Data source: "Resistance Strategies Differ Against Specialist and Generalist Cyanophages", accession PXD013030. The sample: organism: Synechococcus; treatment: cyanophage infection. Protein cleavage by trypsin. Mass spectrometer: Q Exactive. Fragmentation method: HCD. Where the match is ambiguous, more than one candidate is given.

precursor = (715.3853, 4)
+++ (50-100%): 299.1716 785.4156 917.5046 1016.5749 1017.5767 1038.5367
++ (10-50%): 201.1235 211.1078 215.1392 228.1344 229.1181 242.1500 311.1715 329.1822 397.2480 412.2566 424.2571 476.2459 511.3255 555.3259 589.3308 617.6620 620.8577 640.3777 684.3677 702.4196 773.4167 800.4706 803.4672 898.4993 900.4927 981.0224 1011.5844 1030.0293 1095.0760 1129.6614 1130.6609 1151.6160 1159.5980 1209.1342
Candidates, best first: {"LNTIVELN[+0.9840]SNTINKYELITETGHLK": 0.85, "LNTIVELNSN[+0.9840]TINKYELITETGHLK": 0.10}
Same sequence; the site is what is uncertain.
Modifications: deamidation on N8
Molecular formula: C126H208N32O43
Backbone bonds with an ion: 12 of 24
Neutral mass: 2857.512 Da
Order not fixed by the main ion series: L1-N2, N8-I12, N13-E16, T21-K25
Explained peaks under the best match: {"201.1235": "int. VE-CO", "211.1078": "b2-NH3", "215.1392": "int. TI", "228.1344": "b2", "229.1181": "int. VE", "311.1715": "b3-H2O", "329.1822": "b3", "424.2571": "b4-H2O", "555.3259": "y5", "684.3677": "y6", "773.4167": "y13²⁺", "785.4156": "y7", "981.0224": "b17²⁺", "1011.5844": "y9", "1030.0293": "y18-NH3²⁺", "1038.5367": "y18²⁺", "1095.0760": "y19²⁺", "1159.5980": "y20²⁺", "1209.1342": "y21²⁺"}